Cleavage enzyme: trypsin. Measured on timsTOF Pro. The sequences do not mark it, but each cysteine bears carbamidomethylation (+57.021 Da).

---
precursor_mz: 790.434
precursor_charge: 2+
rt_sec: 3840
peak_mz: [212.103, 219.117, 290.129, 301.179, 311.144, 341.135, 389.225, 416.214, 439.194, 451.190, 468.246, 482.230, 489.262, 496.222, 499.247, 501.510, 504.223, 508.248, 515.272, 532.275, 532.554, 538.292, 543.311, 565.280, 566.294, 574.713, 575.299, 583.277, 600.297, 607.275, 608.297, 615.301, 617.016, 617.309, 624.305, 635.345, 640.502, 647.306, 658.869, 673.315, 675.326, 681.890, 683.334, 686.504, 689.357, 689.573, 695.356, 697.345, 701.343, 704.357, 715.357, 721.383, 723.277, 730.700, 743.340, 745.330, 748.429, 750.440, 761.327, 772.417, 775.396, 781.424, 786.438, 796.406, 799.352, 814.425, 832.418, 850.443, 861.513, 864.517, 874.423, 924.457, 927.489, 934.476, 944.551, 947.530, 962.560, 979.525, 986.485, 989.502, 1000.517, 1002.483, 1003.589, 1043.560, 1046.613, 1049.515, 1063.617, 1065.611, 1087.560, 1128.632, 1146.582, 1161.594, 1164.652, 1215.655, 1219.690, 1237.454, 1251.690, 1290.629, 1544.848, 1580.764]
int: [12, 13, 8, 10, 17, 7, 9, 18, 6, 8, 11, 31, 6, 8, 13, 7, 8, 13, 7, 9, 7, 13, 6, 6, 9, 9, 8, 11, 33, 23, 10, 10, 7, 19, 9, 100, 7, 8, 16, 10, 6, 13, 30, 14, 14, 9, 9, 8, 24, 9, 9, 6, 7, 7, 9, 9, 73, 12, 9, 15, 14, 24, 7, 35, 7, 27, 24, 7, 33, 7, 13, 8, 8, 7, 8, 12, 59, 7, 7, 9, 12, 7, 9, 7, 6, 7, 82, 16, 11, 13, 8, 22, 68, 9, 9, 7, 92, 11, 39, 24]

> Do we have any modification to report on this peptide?
The answer is no.

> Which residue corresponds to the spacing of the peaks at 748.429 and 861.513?
The peaks are 113.084 apart, matching leucine or isoleucine (L/I) with residue mass 113.084.

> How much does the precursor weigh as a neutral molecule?
(m/z − 1.00728) × 2 = 1578.853 Da.

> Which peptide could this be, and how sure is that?
  ASAVSTTTILPSYIR [99%]

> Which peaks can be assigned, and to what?
  538.29 y4
  635.35 y5
  748.43 y6
  861.51 y7
  962.56 y8
  1063.62 y9
  1164.65 y10
  1251.69 y11
  416.21 b5
  944.55 y8-H2O
  212.10 b3-H2O
  499.25 b6-H2O
  600.30 b7-H2O
  701.34 b8-H2O
  814.43 b9-H2O
  781.42 p-H2O^2+